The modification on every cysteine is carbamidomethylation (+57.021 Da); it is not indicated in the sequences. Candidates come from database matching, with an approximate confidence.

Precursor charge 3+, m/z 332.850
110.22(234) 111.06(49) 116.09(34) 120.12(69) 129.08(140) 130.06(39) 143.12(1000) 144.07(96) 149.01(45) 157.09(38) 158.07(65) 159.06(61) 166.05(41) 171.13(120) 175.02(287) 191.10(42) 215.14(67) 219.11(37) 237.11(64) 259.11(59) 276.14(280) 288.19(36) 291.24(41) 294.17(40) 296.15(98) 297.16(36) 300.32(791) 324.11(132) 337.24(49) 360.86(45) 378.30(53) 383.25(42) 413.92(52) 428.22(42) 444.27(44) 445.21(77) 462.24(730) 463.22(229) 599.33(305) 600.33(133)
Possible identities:
1. GLAGVHWTR: 99%
Molecular formula: C45H69N15O11; Intensity explained: 75%; Bond coverage: 6 of 8; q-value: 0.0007; Protein: M13 family metallopeptidase (N4G62_01315, A0ABU5LL62); Protein positions: 240-248
Peaks accounted for: 143.12 a2; 300.32 y4^2; 462.24 y3; 599.33 y4; 175.02 y1; 276.14 y2; 110.22 imm. H; 463.22 y3+i; 600.33 y4+i; 171.13 b2; 445.21 y3-NH3; 158.07 y1-NH3; 378.30 y6^2; 444.27 y3-H2O; 157.09 y1-H2O

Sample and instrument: The study covers Rhizobium sp. Leaf68 and Sphingomonas sp. Leaf257. For digestion, trypsin was used. Acquisition: HCD on Orbitrap Fusion. Expect fragment mass errors of up to 0.5 m/z.